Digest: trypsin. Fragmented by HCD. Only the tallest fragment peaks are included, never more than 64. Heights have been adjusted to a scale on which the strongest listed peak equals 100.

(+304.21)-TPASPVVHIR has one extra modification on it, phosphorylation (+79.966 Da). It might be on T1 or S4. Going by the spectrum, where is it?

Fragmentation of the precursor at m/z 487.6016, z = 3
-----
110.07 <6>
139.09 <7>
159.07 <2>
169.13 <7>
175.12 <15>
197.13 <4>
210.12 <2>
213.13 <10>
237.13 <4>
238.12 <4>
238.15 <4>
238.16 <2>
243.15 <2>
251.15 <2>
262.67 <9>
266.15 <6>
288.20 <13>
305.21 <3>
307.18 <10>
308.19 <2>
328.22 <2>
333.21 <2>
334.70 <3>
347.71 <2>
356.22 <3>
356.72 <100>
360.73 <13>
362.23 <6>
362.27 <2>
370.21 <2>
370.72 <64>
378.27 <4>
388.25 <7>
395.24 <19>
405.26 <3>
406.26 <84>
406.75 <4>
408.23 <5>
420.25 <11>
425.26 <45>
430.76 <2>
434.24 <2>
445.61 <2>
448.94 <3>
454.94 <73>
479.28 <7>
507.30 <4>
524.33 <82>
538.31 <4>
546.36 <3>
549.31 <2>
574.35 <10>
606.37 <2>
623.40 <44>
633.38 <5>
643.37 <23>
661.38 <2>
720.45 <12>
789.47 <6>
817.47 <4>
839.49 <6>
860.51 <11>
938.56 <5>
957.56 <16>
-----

S4 accounts for b1 at 406.26 and b3 at 574.35, which T1 cannot do. The modified residue is S4: (+304.21)-TPAS(+79.97)PVVHIR.

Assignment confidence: 99%
Peak annotations:
| m/z | ion |
|---|---|
| 175.12 | y1 +R |
| 288.20 | y2 +I |
| 425.26 | y3 +H |
| 213.13 | y3^2 |
| 524.33 | y4 +V |
| 262.67 | y4^2 |
| 623.40 | y5 +V |
| 720.45 | y6 +P |
| 360.73 | y6^2 |
| 406.26 | b1 +(+304.21)-T |
| 574.35 | b3 +PA |
| 408.23 | y3-NH3 |
| 507.30 | y4-NH3 |
| 606.37 | y5-NH3 |
| 789.47 | y7-H3PO4 |
| 395.24 | y7-H3PO4^2 |
| 860.51 | y8-H3PO4 |
| 430.76 | y8-H3PO4^2 |
| 957.56 | y9-H3PO4 |
| 479.28 | y9-H3PO4^2 |
| 643.37 | b4-H3PO4 |
| 839.49 | b6-H3PO4 |
| 938.56 | b7-H3PO4 |
| 538.31 | b8-H3PO4^2 |
| 378.27 | a1 |
| 546.36 | a3 |
| 454.94 | precursor-H3PO4^3 |
| 169.13 | internal PV-CO |
| 197.13 | internal PV |
| 237.13 | internal VH |
| 251.15 | internal HI |
| 110.07 | immonium H |
| 305.21 | cleaved tag |